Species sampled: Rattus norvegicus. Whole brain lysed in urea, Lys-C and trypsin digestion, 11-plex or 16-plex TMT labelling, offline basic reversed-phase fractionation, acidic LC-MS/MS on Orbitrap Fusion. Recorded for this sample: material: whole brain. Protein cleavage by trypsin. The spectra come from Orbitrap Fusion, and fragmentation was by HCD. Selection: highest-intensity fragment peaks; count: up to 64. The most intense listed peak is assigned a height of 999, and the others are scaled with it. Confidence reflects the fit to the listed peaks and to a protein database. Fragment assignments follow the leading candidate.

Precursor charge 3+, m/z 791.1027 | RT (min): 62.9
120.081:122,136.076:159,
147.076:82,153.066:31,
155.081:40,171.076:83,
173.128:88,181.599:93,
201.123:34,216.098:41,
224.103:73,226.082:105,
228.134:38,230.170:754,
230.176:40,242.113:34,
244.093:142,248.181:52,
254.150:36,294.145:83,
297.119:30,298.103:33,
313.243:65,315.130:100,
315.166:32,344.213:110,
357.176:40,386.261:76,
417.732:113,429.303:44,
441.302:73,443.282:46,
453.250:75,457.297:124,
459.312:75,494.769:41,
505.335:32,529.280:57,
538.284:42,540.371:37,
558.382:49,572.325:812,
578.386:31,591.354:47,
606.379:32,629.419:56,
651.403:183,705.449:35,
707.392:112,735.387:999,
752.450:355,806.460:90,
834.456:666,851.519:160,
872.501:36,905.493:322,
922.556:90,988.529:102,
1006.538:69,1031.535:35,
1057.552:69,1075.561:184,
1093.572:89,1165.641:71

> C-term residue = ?
It is glutamine (Q).

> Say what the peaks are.
735.387 [b4] | 572.325 [b3] | 230.170 [cleaved tag] | 834.456 [b5] | 752.450 [y4] | 905.493 [b6] | 1075.561 [b8-H2O] | 651.403 [y3] | 851.519 [y5] | 136.076 [Y immonium] | 244.093 [int NE] | 457.297 [b2] | 120.081 [F immonium] | 707.392 [a4] | 344.213 [b1] | 226.082 [int NE-H2O] | 988.529 [b7-H2O] | 315.130 [int NEA] | 806.460 [a5] | 922.556 [y6] | 1093.572 [b8] | 173.128 [int SI-CO] | 294.145 [y2] | 147.076 [y1] | 459.312 [int TK(tmt)] | 441.302 [int TK(tmt)-H2O] | 1165.641 [y8] | 1006.538 [b7] | 629.419 [int AVTK(tmt)] | 558.382 [int VTK(tmt)] | 429.303 [a2] | 216.098 [int NE-CO] | 357.176 [int INE] | 228.134 [int IN] | 540.371 [int VTK(tmt)-H2O] | 705.449 [int VTK(tmt)F] | 201.123 [int SI] | 606.379 [int TK(tmt)F] | 505.335 [int K(tmt)F] | 315.166 [int SIN] | 297.119 [int NEA-H2O]

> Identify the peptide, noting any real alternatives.
(tmt)-NLDYVATSINEAVTK(tmt)FQ (0.99)

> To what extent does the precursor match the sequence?
Against the calculated m/z of 791.1018, the error is +1.1 ppm.

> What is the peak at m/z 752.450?
The ion at m/z 752.450 is y4, corresponding to the last 4 residues (TKFQ), charge 1+.